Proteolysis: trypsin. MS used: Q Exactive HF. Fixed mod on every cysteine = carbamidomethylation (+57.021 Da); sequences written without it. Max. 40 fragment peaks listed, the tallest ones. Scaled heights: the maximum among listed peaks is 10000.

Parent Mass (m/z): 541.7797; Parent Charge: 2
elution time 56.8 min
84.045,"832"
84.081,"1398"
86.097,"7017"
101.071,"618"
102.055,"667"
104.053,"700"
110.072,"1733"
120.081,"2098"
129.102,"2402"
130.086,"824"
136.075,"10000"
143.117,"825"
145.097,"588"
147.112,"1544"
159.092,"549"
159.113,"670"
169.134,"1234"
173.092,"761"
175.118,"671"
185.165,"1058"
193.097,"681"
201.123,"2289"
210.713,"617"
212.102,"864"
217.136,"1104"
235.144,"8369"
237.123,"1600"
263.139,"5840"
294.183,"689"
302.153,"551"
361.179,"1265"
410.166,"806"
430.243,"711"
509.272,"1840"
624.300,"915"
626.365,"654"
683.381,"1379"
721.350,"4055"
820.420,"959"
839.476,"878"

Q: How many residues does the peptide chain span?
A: Peptide length = 10 residues.

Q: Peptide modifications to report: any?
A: No.

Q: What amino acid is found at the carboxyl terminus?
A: K (lysine).

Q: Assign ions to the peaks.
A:
147.112: y1 +K
294.183: y2 +F
509.272: y5 +GGT
624.300: y6 +D
721.350: y7 +P
361.179: y7++
820.420: y8 +V
263.139: b2 +VY
129.102: y1-H2O
130.086: y1-NH3
235.144: a2
84.081: immonium K-NH3
120.081: immonium F
136.075: immonium Y

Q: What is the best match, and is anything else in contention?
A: VYVPDGGTFK
Chance of being right: 0.99

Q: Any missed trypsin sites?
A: There are none.